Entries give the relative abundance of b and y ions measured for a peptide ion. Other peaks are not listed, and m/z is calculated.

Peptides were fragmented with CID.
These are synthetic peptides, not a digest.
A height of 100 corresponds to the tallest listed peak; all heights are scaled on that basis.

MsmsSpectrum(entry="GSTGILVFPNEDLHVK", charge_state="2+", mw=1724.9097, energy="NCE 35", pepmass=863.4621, mz=[383.240, 416.214, 476.248, 496.324, 529.298, 549.783, 599.317, 611.351, 628.366, 655.859, 712.401, 740.394, 775.435, 790.409, 791.435, 834.951, 854.437, 951.489, 986.531, 1098.558, 1115.573, 1197.626, 1230.600, 1310.710, 1480.816, 1579.812], ab=[2, 2, 1, 3, 4, 4, 2, 4, 11, 5, 4, 8, 11, 7, 5, 21, 16, 72, 1, 100, 2, 29, 1, 20, 3, 3], annotation=["y3+", "b5+", "y8++", "y4+", "b6+", "y9++", "y10++", "y5+", "b7+", "y11++", "y12++", "y6+", "b8+", "b15++", "y14++", "y15++", "y7+", "y8+", "b10+", "y9+", "b11+", "y10+", "b12+", "y11+", "y13+", "b15+"])

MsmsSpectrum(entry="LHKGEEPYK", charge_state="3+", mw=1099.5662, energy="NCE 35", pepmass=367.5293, mz=[147.113, 204.118, 251.150, 310.176, 333.161, 347.680, 361.671, 379.245, 396.206, 407.229, 425.719, 477.738, 494.248, 536.271, 565.309, 694.352, 722.336], ab=[4, 3, 9, 5, 2, 11, 43, 2, 5, 18, 22, 25, 100, 2, 1, 2, 5], annotation=["y1+", "y3++", "b2+", "y2+", "y5++", "b6++", "y6++", "b3+", "b7++", "y3+", "y7++", "b8++", "y8++", "y4+", "b5+", "b6+", "y6+"])

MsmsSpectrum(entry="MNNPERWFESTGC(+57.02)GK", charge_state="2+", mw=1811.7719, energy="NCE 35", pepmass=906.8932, mz=[360.134, 364.165, 369.658, 421.186, 457.186, 464.708, 522.234, 538.243, 586.229, 602.764, 609.266, 614.282, 646.280, 678.804, 696.804, 725.314, 727.330, 738.309, 742.330, 784.352, 805.330, 833.840, 841.373, 885.377, 928.409, 1071.456, 1075.478, 1204.520, 1227.557, 1291.552, 1356.600, 1392.600, 1449.622, 1453.653, 1567.696, 1609.652, 1666.674], ab=[5, 9, 2, 26, 2, 2, 25, 3, 4, 3, 78, 7, 3, 4, 4, 8, 41, 31, 27, 29, 7, 15, 18, 50, 12, 19, 49, 100, 24, 27, 2, 21, 21, 16, 3, 17, 11], annotation=["b3+", "y3+", "y7++", "y4+", "b4+", "b7++", "y5+", "b8++", "b5+", "b9++", "y6+", "y10++", "b10++", "y11++", "b11++", "b12++", "y12++", "y7+", "b6+", "y13++", "b13++", "b14++", "y14++", "y8+", "b7+", "y9+", "b8+", "b9+", "y10+", "b10+", "y11+", "b11+", "b12+", "y12+", "y13+", "b13+", "b14+"])